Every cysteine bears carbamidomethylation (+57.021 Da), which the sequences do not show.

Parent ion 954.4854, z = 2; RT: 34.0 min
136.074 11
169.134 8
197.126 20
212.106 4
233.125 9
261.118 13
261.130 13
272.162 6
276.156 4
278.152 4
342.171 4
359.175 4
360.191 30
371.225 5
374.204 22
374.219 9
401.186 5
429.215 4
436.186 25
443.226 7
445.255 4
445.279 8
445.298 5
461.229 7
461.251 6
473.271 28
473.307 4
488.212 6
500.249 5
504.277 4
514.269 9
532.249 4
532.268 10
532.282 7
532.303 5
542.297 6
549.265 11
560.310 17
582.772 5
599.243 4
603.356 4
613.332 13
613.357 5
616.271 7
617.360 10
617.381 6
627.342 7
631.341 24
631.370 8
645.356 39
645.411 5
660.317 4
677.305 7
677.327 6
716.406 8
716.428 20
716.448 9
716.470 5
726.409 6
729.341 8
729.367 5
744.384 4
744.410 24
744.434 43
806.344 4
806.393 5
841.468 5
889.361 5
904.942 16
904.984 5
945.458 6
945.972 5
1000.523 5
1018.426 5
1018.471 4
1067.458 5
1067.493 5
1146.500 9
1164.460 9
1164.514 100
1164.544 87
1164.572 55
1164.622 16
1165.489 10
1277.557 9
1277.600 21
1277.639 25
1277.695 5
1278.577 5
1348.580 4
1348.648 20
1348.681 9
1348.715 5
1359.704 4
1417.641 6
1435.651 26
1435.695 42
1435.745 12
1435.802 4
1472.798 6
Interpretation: VPYLSALPNFEQICEK (firm)
Modifications: only the fixed ones
Calculated mass: 1906.9499 Da
Bond coverage: 12 of 15
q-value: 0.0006
What each peak is: y2 = 276.156; y3 = 436.186; y4 = 549.265; y5 = 677.327; y8 = 1067.493; y9 = 1164.544; y9^2+ = 582.772; y10 = 1277.639; y11 = 1348.648; y12 = 1435.695; y15^2+ = 904.942; b2 = 197.126; b3 = 360.191; b4 = 473.271; b5 = 560.310; b6 = 631.341; b7 = 744.434; b8 = 841.468; b12 = 1359.704; b13 = 1472.798; y4-17 = 532.249; b5-18 = 542.297; b6-18 = 613.332; b7-18 = 726.409; a2 = 169.134; a4 = 445.279; precursor-18^2+ = 945.458; precursor-17^2+ = 945.972; int(LSA) = 272.162; int(PNFE) = 488.212; int(PNFEQ) = 616.271; imm Y = 136.074

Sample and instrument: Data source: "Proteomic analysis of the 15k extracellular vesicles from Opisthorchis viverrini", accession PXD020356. The material is from Opisthorchis viverrini. Digest: trypsin. The peptides were measured on TripleTOF 6600.